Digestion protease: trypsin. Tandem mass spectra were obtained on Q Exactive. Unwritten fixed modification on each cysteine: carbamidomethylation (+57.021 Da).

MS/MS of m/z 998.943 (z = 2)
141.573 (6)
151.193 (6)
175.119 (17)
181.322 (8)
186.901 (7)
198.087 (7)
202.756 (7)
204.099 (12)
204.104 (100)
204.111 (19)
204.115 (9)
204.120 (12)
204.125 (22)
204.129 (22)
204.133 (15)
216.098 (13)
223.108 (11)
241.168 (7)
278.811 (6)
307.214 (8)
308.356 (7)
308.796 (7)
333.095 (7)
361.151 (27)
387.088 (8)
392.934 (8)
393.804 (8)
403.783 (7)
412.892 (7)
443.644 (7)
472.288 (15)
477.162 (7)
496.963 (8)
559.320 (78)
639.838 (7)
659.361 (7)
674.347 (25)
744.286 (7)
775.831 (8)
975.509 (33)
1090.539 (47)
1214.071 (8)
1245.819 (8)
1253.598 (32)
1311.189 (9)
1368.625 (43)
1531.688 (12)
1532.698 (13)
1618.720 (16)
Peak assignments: y1 175.119 | internal SQ-H2O 198.087 | internal SQ 216.098 | a2 223.108 | b3-H2O 361.151 | y4 472.288 | y5 559.320 | y6 674.347 | b6 744.286 | y9 975.509 | y10 1090.539 | y11 1253.598 | y12 1368.625 | y13 1531.688 | y13 isotope 1532.698 | y14 1618.720
Rank 1: YSQSYDYDSTLDSPTVR
Estimated confidence: 99%
Other candidates: none
Modified residues: none
Formula: C86H125N21O34
Theoretical neutral mass: 1995.8698 Da
Cleavages seen: 10 of 16
Neutral mass: 1995.871 Da
Stretches of unproven order: Y1-Q3, S9-L11, P14-V16